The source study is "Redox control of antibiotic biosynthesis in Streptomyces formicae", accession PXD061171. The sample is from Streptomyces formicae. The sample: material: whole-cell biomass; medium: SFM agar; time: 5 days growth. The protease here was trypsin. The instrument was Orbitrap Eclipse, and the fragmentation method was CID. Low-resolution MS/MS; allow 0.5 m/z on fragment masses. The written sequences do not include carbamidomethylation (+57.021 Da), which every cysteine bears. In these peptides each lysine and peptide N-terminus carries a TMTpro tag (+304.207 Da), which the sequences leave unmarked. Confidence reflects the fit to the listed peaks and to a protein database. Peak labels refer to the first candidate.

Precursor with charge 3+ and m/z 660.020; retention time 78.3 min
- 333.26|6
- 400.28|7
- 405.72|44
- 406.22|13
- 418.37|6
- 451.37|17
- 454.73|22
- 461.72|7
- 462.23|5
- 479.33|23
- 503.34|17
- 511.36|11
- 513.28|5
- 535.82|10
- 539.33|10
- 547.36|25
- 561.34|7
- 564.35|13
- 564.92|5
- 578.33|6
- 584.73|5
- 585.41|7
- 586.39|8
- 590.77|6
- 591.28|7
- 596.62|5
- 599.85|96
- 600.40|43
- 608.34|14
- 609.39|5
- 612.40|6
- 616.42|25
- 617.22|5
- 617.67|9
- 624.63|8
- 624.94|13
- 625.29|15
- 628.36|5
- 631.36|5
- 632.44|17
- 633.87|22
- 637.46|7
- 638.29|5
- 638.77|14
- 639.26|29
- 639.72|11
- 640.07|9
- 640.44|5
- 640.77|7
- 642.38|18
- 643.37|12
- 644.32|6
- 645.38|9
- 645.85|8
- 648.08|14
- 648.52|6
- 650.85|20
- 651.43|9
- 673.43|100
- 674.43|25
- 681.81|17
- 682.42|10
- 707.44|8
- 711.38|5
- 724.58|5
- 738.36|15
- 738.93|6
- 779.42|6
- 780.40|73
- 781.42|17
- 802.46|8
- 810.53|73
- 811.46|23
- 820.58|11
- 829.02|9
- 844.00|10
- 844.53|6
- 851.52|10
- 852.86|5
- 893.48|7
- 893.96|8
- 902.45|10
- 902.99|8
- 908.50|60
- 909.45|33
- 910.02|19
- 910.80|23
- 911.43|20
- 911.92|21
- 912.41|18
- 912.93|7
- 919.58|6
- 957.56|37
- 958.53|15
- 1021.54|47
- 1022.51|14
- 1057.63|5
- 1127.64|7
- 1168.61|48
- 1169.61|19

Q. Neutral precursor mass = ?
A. It is 1977.038 Da, since (m/z − 1.00728) × 3 gives that value.

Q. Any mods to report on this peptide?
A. No.

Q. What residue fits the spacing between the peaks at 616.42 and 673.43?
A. The observed gap, 57.01, agrees with the residue mass of glycine (G), 57.02.

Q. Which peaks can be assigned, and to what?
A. y4 (503.34) | y5 (616.42) | y6 (673.43) | y7 (810.53) | y7 2+ (405.72) | y8 (957.56) | y8 2+ (479.33) | y9 2+ (535.82) | y10 (1127.64) | y10 2+ (564.35) | y11 2+ (599.85) | b2 (578.33) | b4 (780.40) | b5 (851.52) | b6 (908.50) | b7 (1021.54) | b7 2+ (511.36) | b8 (1168.61) | b10 2+ (681.81) | b11 2+ (738.36) | b12 2+ (802.46) | b14 2+ (902.45) | b13-H2O 2+ (844.00) | a3 (637.46) | y5 13C (617.22) | y6 13C (674.43) | b4 13C (781.42) | y7 13C (811.46) | b6 13C (909.45) | y8 13C (958.53) | b7 13C (1022.51) | b8 13C (1169.61)

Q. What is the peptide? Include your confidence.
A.
1. SWSDAGLFHGIQTVR (high, 99%)

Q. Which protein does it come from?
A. beta-N-acetylhexosaminidase (KY5_2925c, A0A291Q8Z3), residues 136 to 150.